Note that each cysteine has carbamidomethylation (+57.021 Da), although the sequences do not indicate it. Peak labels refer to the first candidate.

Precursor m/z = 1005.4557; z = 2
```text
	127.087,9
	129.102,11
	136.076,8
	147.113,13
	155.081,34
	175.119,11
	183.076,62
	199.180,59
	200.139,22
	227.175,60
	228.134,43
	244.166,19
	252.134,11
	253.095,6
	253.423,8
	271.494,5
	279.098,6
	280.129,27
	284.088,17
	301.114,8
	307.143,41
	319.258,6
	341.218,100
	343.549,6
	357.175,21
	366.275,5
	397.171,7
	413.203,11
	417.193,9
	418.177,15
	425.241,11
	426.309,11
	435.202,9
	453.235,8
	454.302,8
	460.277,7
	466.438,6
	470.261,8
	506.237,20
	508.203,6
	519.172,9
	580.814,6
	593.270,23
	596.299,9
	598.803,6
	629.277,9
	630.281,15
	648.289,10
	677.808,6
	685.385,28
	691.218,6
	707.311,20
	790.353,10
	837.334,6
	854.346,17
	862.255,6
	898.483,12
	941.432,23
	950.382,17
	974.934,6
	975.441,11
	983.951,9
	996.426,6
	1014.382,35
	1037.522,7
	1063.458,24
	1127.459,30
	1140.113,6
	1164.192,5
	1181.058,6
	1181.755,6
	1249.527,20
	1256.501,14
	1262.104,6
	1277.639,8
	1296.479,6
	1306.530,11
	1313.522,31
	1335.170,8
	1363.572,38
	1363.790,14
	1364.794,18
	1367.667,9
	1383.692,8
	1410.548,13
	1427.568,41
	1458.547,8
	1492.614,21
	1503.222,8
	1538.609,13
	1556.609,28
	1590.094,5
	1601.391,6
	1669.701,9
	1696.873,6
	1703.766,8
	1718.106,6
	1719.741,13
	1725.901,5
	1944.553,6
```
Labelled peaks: 147.113 -> y(1) +K | 307.143 -> y(2) +C | 435.202 -> y(3) +Q | 506.237 -> y(4) +A | 593.270 -> y(5) +S | 707.311 -> y(6) +N | 854.346 -> y(7) +M[Oxidation] | 1014.382 -> y(8) +C | 1127.459 -> y(9) +L | 1256.501 -> y(10) +E | 1313.522 -> y(11) +G | 1427.568 -> y(12) +N | 1556.609 -> y(13) +E | 1669.701 -> y(14) +L | 227.175 -> b(2) +II | 341.218 -> b(3) +N | 454.302 -> b(4) +L | 1703.766 -> b(15) | 129.102 -> y(1)-H2O | 417.193 -> y(3)-H2O | 418.177 -> y(3)-NH3 | 790.353 -> y(7)-CH4SO | 950.382 -> y(8)-CH4SO | 1063.458 -> y(9)-CH4SO | 1249.527 -> y(11)-CH4SO | 1363.572 -> y(12)-CH4SO | 1410.548 -> y(12)-NH3 | 1492.614 -> y(13)-CH4SO | 1538.609 -> y(13)-H2O | 1719.741 -> y(15)-CH4SO | 199.180 -> a(2) | 426.309 -> a(4) | 200.139 -> int. IN-CO | 228.134 -> int. IN | 301.114 -> int. ENG | 357.175 -> int. NLE | 470.261 -> int. INLE
Proposed peptide: IINLENGELCM[Oxidation]NSAQCK
ID confidence: 0.99
Elemental formula: C80H136N24O30S3
Precursor mass error: -2.4 ppm
Bonds covered: 15 of 16
Protein match: Colipase (CLPS, P04118)
Protein positions: 25-41
Protein's organism: Homo sapiens

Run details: Sampled organism(s): Homo sapiens. The data were collected using HCD fragmentation.